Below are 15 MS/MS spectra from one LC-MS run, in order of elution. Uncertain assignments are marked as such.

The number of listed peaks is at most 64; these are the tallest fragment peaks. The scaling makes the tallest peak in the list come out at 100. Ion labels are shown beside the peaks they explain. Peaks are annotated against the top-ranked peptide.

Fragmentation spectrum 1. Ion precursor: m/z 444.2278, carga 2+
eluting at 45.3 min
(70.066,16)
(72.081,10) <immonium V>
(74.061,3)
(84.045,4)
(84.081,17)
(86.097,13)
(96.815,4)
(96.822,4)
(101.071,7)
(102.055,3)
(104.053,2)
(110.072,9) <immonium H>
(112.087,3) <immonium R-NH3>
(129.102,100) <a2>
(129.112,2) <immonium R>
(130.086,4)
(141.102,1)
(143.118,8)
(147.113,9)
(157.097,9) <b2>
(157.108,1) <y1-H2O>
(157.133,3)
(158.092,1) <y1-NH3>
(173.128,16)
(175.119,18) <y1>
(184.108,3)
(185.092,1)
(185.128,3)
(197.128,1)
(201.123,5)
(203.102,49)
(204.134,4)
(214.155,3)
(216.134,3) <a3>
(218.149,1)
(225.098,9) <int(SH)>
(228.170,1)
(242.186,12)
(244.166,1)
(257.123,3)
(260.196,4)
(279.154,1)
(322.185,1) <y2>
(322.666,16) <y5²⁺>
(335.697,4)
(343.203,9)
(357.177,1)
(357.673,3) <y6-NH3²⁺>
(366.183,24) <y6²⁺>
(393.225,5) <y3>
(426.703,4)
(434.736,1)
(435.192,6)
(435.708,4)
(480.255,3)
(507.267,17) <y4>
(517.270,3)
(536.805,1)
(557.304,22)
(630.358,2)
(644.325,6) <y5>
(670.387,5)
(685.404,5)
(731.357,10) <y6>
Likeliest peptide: GVSHNAFR
ID confidence: 99%
Chemical formula: C38H58N14O11
Intensity explained: 47%
Observed mass: 886.441 Da
Stretches of unproven order: G1-V2

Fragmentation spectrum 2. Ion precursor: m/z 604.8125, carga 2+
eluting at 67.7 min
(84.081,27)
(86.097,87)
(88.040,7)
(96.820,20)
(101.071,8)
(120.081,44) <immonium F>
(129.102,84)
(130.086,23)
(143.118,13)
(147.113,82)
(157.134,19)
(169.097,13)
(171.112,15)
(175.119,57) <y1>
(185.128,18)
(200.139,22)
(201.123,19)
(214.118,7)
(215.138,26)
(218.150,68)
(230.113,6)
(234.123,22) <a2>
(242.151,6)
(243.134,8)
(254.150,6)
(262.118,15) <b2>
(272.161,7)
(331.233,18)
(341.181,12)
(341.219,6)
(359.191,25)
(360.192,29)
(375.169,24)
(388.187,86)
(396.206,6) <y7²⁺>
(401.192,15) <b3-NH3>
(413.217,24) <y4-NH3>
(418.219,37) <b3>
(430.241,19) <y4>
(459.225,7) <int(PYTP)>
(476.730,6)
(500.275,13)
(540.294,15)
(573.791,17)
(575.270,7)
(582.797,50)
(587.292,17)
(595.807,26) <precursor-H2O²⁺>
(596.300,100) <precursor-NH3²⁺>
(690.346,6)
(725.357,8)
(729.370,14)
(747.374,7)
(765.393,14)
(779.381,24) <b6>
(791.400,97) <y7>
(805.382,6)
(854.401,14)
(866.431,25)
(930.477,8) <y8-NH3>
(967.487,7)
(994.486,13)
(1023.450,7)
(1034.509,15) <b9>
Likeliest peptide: NFRPYTPGTR
ID confidence: 90%
Chemical formula: C54H81N17O15
Intensity explained: 33%
Observed mass: 1207.610 Da
Stretches of unproven order: N1-F2, P4-T6, P7-T9

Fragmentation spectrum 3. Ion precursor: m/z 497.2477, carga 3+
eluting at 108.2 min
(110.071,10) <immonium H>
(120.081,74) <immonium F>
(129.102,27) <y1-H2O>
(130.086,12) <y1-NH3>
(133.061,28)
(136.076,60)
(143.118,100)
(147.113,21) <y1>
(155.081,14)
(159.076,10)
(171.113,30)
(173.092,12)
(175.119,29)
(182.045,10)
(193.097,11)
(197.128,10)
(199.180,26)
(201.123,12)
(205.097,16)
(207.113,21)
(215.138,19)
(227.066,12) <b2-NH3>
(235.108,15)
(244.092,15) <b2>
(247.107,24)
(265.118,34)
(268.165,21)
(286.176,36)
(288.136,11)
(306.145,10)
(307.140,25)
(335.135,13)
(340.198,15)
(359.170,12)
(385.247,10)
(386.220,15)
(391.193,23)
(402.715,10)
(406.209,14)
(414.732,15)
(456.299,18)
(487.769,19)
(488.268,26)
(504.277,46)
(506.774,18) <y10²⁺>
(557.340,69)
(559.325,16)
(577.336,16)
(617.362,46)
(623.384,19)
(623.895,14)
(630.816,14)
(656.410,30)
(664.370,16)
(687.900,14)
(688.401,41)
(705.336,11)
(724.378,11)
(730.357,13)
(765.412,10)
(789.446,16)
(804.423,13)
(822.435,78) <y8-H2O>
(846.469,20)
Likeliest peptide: DQSFTADLHSAAVK
ID confidence: 60%
Observed mass: 1488.721 Da
Further peaks fit a co-eluting peptide: FGTAILSER (2+), giving 175.12 -> y1, 205.10 -> b2, 306.15 -> b3, 391.19 -> y3, 504.28 -> y4, 617.36 -> y5, 688.40 -> y6, 789.45 -> y7, 846.47 -> y8

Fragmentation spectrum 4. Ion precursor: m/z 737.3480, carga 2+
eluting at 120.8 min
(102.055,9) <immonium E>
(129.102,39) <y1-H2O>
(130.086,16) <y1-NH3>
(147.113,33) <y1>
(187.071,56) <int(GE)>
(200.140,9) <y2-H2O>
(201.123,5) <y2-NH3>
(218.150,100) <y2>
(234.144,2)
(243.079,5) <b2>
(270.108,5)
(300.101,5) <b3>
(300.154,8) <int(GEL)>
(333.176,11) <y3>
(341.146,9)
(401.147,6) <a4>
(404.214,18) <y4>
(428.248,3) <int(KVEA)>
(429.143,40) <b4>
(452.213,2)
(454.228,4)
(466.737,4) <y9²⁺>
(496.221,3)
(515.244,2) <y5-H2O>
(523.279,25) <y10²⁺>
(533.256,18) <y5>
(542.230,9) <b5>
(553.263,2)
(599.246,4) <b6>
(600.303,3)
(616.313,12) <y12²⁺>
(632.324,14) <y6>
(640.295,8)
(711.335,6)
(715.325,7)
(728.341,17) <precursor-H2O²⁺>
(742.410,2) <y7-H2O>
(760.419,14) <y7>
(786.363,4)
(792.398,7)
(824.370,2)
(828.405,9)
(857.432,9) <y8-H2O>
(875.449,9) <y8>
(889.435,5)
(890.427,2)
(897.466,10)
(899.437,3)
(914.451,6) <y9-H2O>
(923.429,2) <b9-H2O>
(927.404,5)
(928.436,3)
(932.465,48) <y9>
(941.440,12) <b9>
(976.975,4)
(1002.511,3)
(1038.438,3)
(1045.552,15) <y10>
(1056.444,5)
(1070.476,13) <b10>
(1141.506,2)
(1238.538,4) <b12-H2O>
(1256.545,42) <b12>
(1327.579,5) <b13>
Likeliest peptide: (pyro)-QMGELGDKVEADAK
ID confidence: 99%
Chemical formula: C61H100N16O24S
Intensity explained: 84%
Observed mass: 1472.681 Da
Stretches of unproven order: Q1-M2

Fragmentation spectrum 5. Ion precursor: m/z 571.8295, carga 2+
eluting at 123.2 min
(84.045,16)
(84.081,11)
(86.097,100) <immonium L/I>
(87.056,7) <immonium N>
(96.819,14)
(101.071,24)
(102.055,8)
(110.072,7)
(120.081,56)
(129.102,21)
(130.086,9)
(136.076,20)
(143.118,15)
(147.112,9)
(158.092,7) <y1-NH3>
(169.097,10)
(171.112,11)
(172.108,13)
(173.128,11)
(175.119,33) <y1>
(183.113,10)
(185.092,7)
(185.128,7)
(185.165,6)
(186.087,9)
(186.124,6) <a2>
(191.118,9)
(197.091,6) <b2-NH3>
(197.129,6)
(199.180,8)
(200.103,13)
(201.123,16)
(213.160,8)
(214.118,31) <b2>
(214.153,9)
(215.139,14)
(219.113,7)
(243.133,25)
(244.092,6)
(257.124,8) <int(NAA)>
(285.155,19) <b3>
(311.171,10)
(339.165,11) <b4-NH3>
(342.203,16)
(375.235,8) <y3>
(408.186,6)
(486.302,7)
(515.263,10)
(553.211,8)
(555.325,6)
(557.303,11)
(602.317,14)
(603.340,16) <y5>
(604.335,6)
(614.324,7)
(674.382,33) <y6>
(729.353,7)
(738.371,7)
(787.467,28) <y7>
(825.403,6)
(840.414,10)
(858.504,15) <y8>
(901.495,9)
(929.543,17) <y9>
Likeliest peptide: VNAALALDVTR
ID confidence: 99%
Chemical formula: C49H87N15O16
Intensity explained: 38%
Observed mass: 1141.644 Da
Stretches of unproven order: V1-N2, L7-D8, V9-T10

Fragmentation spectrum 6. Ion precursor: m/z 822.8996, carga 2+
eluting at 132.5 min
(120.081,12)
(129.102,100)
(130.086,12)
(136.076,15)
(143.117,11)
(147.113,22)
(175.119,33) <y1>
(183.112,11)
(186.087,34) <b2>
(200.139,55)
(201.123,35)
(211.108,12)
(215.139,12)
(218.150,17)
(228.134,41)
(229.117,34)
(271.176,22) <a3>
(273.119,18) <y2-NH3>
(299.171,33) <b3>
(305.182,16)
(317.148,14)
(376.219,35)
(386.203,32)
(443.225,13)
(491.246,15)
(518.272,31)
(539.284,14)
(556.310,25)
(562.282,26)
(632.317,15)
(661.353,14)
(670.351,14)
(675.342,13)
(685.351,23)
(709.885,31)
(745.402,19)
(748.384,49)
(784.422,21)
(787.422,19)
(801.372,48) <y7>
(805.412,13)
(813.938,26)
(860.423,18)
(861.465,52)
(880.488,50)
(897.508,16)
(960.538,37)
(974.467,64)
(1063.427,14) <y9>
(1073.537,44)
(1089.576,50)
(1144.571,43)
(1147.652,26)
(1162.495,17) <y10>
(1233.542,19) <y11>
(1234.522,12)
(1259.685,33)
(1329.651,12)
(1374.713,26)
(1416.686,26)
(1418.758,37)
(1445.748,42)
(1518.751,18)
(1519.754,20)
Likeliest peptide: GQLLAVM(ox)DPGDIEDR
ID confidence: 90%
Chemical formula: C68H113N19O26S
Intensity explained: 14%
Observed mass: 1643.785 Da
Stretches of unproven order: G1-Q2, M7-D8, P9-D14
Further peaks fit a co-eluting peptide: AKADGLEVLSVADASAK (2+), giving 147.11 -> y1, 200.14 -> b2, 218.15 -> y2, 305.18 -> y3, 376.22 -> y4, 386.20 -> b4, 443.23 -> b5, 491.25 -> y5, 556.31 -> b6, 562.28 -> y6, 661.35 -> y7, 685.35 -> b7, 748.38 -> y8, 784.42 -> b8, 861.47 -> y9, 897.51 -> b9, 960.54 -> y10, 1089.58 -> y11, 1259.69 -> y13, 1374.71 -> y14, 1445.75 -> y15

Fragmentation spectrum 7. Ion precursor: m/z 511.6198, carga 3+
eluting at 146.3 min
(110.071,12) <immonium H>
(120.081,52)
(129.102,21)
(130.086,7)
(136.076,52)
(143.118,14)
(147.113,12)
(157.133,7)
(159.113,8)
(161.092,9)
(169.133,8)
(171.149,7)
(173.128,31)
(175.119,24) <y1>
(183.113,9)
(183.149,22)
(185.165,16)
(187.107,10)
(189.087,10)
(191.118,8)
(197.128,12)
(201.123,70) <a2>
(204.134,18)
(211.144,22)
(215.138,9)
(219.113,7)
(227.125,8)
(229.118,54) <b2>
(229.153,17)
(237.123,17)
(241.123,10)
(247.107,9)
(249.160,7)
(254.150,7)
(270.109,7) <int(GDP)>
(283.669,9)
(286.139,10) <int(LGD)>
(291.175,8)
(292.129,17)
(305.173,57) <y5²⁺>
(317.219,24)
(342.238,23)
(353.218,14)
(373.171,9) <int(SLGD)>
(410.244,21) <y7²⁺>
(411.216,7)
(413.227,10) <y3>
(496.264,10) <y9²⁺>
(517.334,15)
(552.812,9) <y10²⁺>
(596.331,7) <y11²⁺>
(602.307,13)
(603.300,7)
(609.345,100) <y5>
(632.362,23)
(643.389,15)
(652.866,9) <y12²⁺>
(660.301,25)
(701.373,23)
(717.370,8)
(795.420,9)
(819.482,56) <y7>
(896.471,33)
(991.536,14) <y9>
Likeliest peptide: VELSLGDPLPVHTR
ID confidence: 99%
Chemical formula: C68H113N19O21
Intensity explained: 40%
Observed mass: 1531.838 Da
Stretches of unproven order: V1-E2, G6-D7, P8-L9, P10-V11, H12-T13

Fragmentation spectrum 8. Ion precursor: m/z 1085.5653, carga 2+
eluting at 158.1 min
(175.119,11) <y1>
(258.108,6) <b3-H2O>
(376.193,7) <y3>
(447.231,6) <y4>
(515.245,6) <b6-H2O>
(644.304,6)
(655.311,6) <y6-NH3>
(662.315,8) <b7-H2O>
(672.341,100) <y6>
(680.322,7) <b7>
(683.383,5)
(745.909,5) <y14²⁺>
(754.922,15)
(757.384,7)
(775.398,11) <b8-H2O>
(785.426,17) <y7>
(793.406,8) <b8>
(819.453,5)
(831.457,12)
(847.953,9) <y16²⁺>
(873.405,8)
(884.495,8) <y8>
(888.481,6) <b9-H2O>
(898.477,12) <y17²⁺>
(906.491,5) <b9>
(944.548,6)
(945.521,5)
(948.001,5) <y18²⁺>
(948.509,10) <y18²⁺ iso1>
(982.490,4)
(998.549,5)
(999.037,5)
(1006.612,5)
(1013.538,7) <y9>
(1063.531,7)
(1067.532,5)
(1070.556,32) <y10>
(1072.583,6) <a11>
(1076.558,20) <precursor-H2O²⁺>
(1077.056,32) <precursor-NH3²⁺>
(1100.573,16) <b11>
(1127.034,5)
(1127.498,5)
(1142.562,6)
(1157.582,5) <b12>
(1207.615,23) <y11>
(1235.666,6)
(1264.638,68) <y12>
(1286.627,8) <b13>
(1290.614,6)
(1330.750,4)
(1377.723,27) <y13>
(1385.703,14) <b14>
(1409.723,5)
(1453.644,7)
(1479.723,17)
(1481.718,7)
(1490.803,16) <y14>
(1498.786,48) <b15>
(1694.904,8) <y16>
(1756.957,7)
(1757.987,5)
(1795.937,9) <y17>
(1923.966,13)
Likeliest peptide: SSTVTGFLIGHGEVIPQASNR
ID confidence: 99%
Chemical formula: C94H152N28O31
Intensity explained: 76%
Observed mass: 2169.116 Da
Stretches of unproven order: S1-T3, G6-F7, P16-Q17, S19-N20

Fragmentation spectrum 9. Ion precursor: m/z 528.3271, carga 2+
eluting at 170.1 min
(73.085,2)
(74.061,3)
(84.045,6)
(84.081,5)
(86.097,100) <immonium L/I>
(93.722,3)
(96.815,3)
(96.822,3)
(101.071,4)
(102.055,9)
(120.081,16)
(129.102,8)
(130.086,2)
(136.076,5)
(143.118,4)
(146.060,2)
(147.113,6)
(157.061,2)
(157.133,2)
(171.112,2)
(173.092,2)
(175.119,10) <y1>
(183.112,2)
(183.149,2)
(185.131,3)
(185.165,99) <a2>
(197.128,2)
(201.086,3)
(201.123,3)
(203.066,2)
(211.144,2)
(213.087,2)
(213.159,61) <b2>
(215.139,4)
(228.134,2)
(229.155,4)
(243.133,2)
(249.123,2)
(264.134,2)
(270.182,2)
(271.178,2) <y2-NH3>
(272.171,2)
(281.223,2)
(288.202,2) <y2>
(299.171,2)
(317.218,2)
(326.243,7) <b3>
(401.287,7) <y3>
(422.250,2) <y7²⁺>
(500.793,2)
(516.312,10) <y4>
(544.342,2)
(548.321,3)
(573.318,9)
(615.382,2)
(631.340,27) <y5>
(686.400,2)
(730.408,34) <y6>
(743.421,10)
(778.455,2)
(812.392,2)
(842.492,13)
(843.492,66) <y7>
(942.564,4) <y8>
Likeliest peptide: LVIVDDLIR
ID confidence: 99%
Chemical formula: C48H86N12O14
Intensity explained: 71%
Observed mass: 1054.640 Da
Stretches of unproven order: none
Further peaks fit a co-eluting peptide: LVVGLGMLPR (2+), giving 272.17 -> y2, 573.32 -> y5, 686.40 -> y6, 743.42 -> y7, 842.49 -> y8

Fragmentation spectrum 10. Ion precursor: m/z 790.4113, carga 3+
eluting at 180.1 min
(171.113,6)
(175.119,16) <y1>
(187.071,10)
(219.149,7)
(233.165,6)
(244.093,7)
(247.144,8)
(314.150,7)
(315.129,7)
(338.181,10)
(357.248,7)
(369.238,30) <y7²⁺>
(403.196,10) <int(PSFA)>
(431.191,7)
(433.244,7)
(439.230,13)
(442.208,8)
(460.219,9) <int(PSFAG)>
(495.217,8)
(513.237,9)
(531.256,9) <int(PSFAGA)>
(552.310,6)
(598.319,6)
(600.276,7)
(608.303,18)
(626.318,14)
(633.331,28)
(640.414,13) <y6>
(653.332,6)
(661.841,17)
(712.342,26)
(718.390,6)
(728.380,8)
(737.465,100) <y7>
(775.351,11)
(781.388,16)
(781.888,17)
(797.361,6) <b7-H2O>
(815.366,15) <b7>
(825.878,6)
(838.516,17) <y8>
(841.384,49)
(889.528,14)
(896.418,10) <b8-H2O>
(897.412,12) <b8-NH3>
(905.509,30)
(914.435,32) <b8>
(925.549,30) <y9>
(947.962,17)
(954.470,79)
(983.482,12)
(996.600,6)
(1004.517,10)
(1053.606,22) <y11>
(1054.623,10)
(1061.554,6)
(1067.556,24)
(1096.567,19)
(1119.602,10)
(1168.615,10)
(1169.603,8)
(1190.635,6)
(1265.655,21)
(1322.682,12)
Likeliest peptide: WDGQTQVVPSFAGASTPPVIVGR
ID confidence: 90%
Chemical formula: C107H165N29O32
Intensity explained: 33%
Observed mass: 2368.212 Da
Stretches of unproven order: W1-V7, P9-A12, G13-A14, P18-G22

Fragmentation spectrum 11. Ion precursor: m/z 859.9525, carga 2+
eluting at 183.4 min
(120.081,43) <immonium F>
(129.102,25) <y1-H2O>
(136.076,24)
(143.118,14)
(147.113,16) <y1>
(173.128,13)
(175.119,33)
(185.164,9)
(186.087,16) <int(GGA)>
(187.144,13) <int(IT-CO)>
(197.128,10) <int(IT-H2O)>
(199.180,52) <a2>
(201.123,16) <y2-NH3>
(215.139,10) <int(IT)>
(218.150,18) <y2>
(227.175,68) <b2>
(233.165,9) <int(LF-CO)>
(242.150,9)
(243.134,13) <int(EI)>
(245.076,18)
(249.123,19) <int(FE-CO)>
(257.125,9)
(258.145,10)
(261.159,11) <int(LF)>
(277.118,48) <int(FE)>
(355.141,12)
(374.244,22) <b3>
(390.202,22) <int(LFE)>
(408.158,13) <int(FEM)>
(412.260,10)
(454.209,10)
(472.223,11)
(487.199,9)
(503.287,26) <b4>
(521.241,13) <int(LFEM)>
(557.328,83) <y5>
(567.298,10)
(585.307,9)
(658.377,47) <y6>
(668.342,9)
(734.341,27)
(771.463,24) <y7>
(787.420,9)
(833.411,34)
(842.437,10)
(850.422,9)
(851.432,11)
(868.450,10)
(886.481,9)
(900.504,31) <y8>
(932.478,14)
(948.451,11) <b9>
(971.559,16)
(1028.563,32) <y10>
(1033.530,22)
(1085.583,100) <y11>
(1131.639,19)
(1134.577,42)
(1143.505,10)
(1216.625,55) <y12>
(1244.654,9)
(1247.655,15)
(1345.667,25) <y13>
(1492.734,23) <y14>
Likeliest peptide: ILFEMGGAEITPEIAK
ID confidence: 99%
Chemical formula: C78H127N17O24S
Intensity explained: 65%
Observed mass: 1717.890 Da
Stretches of unproven order: G7-A8, P12-I14

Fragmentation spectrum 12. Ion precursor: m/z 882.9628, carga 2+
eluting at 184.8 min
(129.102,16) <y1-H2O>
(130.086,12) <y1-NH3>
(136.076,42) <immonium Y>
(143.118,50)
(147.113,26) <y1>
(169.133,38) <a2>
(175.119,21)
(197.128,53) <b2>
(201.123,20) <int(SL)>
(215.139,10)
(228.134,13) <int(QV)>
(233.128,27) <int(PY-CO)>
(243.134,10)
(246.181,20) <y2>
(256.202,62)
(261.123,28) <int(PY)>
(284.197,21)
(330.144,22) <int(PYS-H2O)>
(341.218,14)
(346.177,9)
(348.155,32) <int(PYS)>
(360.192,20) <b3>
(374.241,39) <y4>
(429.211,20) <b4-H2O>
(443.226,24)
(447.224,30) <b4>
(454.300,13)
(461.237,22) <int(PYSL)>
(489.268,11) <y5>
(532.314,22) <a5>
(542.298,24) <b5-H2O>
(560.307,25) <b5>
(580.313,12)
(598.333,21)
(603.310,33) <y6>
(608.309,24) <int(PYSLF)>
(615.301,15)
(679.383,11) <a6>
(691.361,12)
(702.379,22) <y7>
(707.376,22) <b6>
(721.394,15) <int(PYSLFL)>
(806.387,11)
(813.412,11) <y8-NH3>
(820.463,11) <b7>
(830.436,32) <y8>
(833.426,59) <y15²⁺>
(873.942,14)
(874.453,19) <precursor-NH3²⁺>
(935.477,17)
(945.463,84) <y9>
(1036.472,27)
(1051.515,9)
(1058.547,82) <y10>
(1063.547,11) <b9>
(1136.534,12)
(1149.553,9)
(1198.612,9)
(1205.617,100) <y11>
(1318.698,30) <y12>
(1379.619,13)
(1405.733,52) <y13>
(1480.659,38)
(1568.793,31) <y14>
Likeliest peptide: VPYSLFLDQVNDGAVK
ID confidence: 99%
Chemical formula: C81H125N19O25
Intensity explained: 73%
Observed mass: 1763.911 Da
Stretches of unproven order: G13-A14

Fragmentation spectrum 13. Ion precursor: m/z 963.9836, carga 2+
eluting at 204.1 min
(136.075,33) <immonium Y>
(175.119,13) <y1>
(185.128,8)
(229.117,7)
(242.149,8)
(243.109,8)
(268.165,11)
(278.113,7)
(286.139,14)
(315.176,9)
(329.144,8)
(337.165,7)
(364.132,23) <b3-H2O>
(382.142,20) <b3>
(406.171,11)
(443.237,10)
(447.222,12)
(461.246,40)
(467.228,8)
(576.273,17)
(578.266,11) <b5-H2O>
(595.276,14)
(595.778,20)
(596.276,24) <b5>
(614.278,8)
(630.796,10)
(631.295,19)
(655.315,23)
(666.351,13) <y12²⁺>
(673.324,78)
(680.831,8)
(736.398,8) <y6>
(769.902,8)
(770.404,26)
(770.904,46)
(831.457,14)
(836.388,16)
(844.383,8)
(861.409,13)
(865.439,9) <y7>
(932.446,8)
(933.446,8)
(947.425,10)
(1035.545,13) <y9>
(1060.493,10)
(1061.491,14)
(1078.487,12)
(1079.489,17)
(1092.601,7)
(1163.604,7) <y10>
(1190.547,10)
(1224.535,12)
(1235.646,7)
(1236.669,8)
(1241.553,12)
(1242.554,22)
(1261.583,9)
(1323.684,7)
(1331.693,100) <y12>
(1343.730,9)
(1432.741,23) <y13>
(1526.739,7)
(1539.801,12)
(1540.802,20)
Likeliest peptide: MSYLTPAQAVEYGLIDR
ID confidence: 99%
Chemical formula: C86H135N21O27S
Intensity explained: 29%
Observed mass: 1925.953 Da
Stretches of unproven order: M1-Y3, P6-A7, A9-V10, Y12-D16

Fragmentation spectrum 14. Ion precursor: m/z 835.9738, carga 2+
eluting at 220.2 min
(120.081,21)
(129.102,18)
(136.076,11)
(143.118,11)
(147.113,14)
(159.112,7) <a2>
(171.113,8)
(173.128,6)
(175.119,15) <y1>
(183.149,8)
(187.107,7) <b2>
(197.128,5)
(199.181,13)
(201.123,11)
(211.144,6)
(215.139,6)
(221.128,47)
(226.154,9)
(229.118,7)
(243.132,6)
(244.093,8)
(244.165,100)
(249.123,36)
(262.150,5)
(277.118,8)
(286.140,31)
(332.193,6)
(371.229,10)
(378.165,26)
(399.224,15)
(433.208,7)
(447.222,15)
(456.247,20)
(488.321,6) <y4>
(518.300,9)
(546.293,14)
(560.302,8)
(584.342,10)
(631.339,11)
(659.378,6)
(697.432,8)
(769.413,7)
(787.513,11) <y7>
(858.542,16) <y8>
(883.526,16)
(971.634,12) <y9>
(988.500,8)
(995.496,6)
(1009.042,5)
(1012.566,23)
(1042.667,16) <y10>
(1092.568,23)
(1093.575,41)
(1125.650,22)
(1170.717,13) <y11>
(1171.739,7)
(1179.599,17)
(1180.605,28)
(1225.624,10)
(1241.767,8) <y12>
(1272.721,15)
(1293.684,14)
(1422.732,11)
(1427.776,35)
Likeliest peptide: SVDQAQALASVITLVR
ID confidence: 90%
Chemical formula: C72H127N21O24
Intensity explained: 11%
Observed mass: 1669.933 Da
Stretches of unproven order: S1-V2, D3-Q4, S10-I12, T13-V15

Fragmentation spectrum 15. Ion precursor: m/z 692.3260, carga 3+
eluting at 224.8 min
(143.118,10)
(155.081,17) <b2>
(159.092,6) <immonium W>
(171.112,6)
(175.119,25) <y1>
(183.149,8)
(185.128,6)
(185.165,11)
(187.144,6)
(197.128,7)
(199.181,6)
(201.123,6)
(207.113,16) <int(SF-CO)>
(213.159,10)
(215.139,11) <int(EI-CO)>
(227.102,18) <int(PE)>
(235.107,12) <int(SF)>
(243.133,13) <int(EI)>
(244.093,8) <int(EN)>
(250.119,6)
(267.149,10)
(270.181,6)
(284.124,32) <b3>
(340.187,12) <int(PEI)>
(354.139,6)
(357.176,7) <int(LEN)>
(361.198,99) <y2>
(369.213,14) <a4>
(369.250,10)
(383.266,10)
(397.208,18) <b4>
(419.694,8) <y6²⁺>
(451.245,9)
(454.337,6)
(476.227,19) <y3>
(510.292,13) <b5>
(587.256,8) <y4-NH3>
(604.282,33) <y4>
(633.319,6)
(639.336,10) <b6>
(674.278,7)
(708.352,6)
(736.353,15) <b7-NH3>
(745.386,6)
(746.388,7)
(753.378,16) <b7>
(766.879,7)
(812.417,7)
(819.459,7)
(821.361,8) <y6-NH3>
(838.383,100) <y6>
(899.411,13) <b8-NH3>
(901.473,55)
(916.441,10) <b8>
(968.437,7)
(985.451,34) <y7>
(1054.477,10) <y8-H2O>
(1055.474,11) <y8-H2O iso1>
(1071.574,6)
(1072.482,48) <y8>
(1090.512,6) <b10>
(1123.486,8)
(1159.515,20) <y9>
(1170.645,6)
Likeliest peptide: GPEILENYSSFFSQDWR
ID confidence: 90%
Chemical formula: C95H131N23O30
Intensity explained: 72%
Observed mass: 2073.956 Da
Stretches of unproven order: G1-P2, F12-S13

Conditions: Experimental condition: organism: Synechococcus; treatment: cyanophage infection. Enzyme used for proteolysis: trypsin. Setup: Q Exactive, HCD.